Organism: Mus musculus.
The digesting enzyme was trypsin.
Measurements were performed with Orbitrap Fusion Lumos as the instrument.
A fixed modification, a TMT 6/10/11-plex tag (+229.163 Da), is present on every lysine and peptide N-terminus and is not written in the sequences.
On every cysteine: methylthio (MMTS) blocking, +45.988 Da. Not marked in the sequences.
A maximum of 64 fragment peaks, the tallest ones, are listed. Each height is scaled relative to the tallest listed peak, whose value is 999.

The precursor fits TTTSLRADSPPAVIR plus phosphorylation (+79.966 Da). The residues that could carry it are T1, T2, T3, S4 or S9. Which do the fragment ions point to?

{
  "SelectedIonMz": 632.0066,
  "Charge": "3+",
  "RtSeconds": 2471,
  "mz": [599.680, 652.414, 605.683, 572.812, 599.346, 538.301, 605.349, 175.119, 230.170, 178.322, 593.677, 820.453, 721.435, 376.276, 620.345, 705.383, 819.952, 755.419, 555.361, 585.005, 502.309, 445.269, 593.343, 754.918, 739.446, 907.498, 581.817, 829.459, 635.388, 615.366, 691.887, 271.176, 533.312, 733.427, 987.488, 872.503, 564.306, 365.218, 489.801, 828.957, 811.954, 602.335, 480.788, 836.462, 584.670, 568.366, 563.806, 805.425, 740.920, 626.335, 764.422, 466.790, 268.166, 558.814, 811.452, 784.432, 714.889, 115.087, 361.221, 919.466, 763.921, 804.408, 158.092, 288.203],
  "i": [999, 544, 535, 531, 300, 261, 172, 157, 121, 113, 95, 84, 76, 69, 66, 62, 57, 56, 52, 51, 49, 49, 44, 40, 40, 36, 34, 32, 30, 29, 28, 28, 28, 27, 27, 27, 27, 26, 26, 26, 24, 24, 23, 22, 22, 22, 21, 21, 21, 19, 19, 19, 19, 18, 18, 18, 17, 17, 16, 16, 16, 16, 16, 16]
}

The site turns out to be S9: TTTSLRADS(ph)PPAVIR. S9 accounts for b(6)++ at 445.269, b(8)++ at 538.301 and b(4)+ at 620.345, which S4 cannot do. Ion evidence (b(6)++ at 445.269, b(8)++ at 538.301 and b(4)+ at 620.345) fits S9, not T3. The evidence from b(6)++ at 445.269, b(8)++ at 538.301 and b(4)+ at 620.345 fits S9 and not T2.

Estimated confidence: near certain
Peak labels: 158.092 -> y(1)-NH3+ | 175.119 -> y(1)+ | 230.170 -> cleaved tag | 268.166 -> int. PAV | 271.176 -> y(2)-NH3+ | 288.203 -> y(2)+ | 361.221 -> y(7)-H3PO4++ | 365.218 -> int. PPAV | 445.269 -> b(6)++ | 480.788 -> b(7)++ | 533.312 -> b(3)+ | 538.301 -> b(8)++ | 555.361 -> y(5)+ | 572.812 -> b(9)-H3PO4++ | 599.346 -> parent-H3PO4+++ | 602.335 -> b(4)-H2O+ | 620.345 -> b(4)+ | 626.335 -> parent-NH3+++ | 635.388 -> y(6)-NH3+ | 652.414 -> y(6)+ | 705.383 -> b(12)-H3PO4++ | 721.435 -> y(7)-H3PO4+ | 733.427 -> b(5)+ | 754.918 -> b(13)-H3PO4++ | 755.419 -> b(13)-H3PO4++ M+1 | 811.452 -> b(14)-H3PO4++ | 811.954 -> b(14)-H3PO4++ M+1 | 836.462 -> y(8)-H3PO4+ | 872.503 -> b(6)-NH3+ | 907.498 -> y(9)-H3PO4+